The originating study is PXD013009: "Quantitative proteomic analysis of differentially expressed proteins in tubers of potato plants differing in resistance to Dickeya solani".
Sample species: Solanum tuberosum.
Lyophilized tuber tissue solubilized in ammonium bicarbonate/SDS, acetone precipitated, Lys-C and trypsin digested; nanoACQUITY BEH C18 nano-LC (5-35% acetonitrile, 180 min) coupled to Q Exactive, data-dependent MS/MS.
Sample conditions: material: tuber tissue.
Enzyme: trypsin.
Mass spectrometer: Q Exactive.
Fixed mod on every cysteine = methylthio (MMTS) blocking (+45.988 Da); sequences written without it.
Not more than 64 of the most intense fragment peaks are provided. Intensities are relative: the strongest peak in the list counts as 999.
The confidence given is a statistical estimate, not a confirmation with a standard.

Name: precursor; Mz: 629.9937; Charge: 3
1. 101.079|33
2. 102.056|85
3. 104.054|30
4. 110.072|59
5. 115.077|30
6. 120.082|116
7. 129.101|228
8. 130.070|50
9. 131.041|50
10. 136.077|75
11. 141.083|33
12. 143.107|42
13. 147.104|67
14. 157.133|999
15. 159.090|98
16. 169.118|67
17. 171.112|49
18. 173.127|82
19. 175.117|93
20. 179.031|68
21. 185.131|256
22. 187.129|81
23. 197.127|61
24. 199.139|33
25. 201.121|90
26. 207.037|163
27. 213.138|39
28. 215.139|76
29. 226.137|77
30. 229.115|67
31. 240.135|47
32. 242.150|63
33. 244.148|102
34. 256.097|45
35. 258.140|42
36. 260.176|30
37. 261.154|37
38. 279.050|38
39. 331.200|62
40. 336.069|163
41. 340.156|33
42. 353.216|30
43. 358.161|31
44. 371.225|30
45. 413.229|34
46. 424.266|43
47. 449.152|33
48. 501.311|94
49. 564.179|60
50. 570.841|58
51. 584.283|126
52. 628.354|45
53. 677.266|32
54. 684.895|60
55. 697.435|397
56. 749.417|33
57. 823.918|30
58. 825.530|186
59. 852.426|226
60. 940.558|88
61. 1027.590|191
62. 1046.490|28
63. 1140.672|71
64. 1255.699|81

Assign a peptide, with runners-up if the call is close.
AIGCELDLSDKPVGLGVR
Match probability: 0.99

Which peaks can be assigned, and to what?
175.117 -> y1 | 501.311 -> y5 | 697.435 -> y7 | 825.530 -> y8 | 940.558 -> y9 | 1027.590 -> y10 | 1140.672 -> y11 | 570.841 -> y11²⁺ | 1255.699 -> y12 | 628.354 -> y12²⁺ | 684.895 -> y13²⁺ | 749.417 -> y14²⁺ | 823.918 -> y15²⁺ | 852.426 -> y16²⁺ | 242.150 -> b3 | 157.133 -> a2 | 171.112 -> int. IG | 173.127 -> int. LS-CO | 197.127 -> int. PV | 201.121 -> int. LS | 336.069 -> int. GCE | 358.161 -> int. ELD | 449.152 -> int. IGCE | 102.056 -> immonium E

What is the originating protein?
Glutaredoxin-dependent peroxiredoxin (KY290_035862, A0ABQ7TR71), residues 180 to 197; it is shared, with other genes numbering 1.

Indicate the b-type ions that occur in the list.
b3.

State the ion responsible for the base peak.
m/z 157.133 represents a2, namely the first 2 residues (AI), charge 1+, minus CO.